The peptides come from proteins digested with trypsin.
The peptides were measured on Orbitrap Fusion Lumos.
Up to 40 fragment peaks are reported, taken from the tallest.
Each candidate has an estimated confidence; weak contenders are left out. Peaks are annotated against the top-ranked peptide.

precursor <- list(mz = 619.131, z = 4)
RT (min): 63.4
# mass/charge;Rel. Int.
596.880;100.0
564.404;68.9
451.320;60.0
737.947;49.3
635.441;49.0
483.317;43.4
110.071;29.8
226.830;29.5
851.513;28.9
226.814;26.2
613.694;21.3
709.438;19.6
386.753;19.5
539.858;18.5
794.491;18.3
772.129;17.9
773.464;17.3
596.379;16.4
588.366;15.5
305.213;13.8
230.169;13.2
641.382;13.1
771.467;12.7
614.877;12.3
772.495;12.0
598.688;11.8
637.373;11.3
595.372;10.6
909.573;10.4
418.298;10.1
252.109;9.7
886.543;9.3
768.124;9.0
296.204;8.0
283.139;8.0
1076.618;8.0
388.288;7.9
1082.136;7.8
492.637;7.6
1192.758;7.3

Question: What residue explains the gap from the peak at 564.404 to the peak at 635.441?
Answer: The spacing comes out at 71.037. That corresponds to alanine (A), residue mass 71.037.

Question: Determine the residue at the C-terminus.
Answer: Lysine (K)

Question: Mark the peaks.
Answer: y1 +K(+304.21) 451.320, y2 +L 564.404, y3 +A 635.441, y4 +H 772.495, y4++ 386.753, y5 +N 886.543, y9++ 641.382, b1 +(+304.21)-I 418.298, b3++ +K(+304.21)D 483.317, b4++ +I 539.858, b5 +N 1192.758, b5++ 596.880, b7++ +PQ 709.438, b8++ +G 737.947, b9++ +I 794.491, b10++ +N 851.513, b11+++ +H 613.694, b12+++ +A 637.373, b5-NH3++ 588.366, p-NH3++++ 614.877, int(NH) 252.109, int(PQG) 283.139, immonium H 110.071, whole tag 305.213

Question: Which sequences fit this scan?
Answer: (+304.21)-IK(+304.21)DINPQGINHALK(+304.21), 99%

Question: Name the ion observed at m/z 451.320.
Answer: m/z 451.320 is labelled y1, which refers to the last residue (K), charge 1+.

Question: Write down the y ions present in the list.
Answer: y1, y2, y3, y4, y5 and y9.

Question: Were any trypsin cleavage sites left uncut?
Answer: The sequence shows 1: after K2.